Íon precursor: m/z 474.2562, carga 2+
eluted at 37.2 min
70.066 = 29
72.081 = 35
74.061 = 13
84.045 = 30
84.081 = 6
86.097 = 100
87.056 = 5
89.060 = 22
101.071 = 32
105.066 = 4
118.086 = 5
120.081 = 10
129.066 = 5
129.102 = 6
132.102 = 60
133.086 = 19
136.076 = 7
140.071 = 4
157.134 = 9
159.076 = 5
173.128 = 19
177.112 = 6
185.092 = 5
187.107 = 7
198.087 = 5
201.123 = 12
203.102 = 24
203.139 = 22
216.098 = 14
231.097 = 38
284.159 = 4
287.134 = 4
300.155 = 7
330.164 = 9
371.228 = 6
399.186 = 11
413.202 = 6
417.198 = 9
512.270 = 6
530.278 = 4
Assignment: TEVSLSQAL (99%)
PTMs: none; Chemical formula: C40H70N10O16; Error: +0.8 ppm; Matched intensity: 73%; Cleavages seen: 6 of 8; Protein: Nuclear receptor coactivator 5 (NCOA5, Q9HCD5); Position in protein: 234-242; Measured neutral mass: 946.498 Da; Order taken from the database: T1-E2, S6-Q7
What each peak is: 72.081: immonium V | 74.061: a1 | 84.045: immonium E-H2O | 86.097: immonium L/I | 101.071: immonium Q | 132.102: y1 | 173.128: int. SL-CO | 187.107: int. VS | 198.087: int. SQ-H2O | 201.123: int. SL | 203.102: a2 | 203.139: y2 | 216.098: int. SQ | 231.097: b2 | 287.134: int. SQA | 330.164: b3 | 399.186: b4-H2O | 417.198: b4 | 512.270: b5-H2O | 530.278: b5

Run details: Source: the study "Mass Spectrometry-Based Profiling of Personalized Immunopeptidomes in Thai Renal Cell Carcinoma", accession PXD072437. This one is from Homo sapiens. Conditions of this sample: material: kidney tumour tissue; clinical group: renal cell carcinoma; extract: HLA class I immunopeptides (W6/32 immunoprecipitation); fraction: 3. The analysis was done without digesting the sample with a protease. For these measurements the instrument was Q Exactive HF.